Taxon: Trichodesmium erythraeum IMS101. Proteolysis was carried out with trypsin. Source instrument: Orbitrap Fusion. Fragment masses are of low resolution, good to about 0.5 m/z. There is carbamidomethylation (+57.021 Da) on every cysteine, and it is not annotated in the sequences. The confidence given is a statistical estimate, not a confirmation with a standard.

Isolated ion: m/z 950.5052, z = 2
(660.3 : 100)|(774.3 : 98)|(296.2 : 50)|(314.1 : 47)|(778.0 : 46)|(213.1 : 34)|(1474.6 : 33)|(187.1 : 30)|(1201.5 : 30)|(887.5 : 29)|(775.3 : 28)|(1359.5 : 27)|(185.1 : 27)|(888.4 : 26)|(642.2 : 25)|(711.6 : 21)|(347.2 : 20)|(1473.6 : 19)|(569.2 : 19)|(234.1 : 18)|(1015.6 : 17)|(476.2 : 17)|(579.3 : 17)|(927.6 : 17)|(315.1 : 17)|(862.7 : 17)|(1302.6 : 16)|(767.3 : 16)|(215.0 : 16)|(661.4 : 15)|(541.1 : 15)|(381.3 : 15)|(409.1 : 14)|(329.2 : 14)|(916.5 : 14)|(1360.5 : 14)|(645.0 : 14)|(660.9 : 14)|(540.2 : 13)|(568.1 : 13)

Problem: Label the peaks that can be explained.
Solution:
y6: 660.3
y7: 774.3
b3-H2O: 296.2
b3: 314.1
b2: 213.1
y11: 1201.5
y8: 887.5
y7 M+1: 775.3
y13: 1359.5
a2: 185.1
y6-H2O: 642.2
y3: 347.2
y14: 1473.6
y2: 234.1
y9: 1015.6
y4: 476.2
y12: 1302.6
b5: 541.1
b4-H2O: 409.1
y3-H2O: 329.2
y13 M+1: 1360.5

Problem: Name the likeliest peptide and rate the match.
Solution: LVTLNGTDAQINPSELSK [99%]

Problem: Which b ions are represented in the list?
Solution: b2, b3 and b5.

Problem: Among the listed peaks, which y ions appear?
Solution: y2, y3, y4, y6, y7, y8, y9, y11, y12, y13 and y14.

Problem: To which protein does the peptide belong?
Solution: L-threonine aldolase (Tery_1646, Q115A4), residues 102 to 119.

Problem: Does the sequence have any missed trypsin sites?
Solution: It has none.